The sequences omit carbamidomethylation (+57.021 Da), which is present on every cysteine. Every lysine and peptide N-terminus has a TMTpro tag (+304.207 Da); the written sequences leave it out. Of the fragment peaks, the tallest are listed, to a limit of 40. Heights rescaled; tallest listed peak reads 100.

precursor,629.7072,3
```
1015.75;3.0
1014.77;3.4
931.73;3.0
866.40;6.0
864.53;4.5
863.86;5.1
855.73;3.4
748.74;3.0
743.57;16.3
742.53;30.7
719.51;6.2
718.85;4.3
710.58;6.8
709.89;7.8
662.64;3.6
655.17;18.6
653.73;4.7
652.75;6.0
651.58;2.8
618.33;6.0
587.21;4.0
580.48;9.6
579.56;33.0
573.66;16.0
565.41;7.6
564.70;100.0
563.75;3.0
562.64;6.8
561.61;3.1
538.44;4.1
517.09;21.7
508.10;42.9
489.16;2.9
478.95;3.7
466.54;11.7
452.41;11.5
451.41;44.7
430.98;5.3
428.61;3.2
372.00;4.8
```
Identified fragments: 564.70 b8-18^2, 451.41 y1, 508.10 b7-18^2, 579.56 y2, 742.53 y3, 517.09 b7^2, 655.17 b9^2, 743.57 y3+i, 573.66 b8^2, 466.54 b6^2, 452.41 y1+i, 580.48 y2+i, 430.98 b5^2, 478.95 y5^2, 855.73 y4, 931.73 b6
Call: ELEALATLYQK
Confidence: near certain, 99%
Chemical formula: C74[13C]14H145N15[15N]4O25; Calculated monoisotopic mass: 1886.1010 Da; Precursor mass error: -0.7 ppm; Matched intensity: 77%; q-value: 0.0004; Source protein: Nephrocystin-3 (NPHP3, Q7Z494); Location: 1029-1039; Species: Homo sapiens; Observed mass: 1886.100 Da; Order not fixed by the main ion series: E1-L5

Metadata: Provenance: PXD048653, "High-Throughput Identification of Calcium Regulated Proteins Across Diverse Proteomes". In terms of species, the sample is from Homo sapiens. Sample conditions: strain: HEK293T; material: cell lysate, soluble fraction after heating; treatment: thermal gradient 42-62 °C (PISA). Cleavage enzyme: trypsin. These are CID spectra acquired on Orbitrap Eclipse. Fragment masses are of low resolution, good to about 0.5 m/z.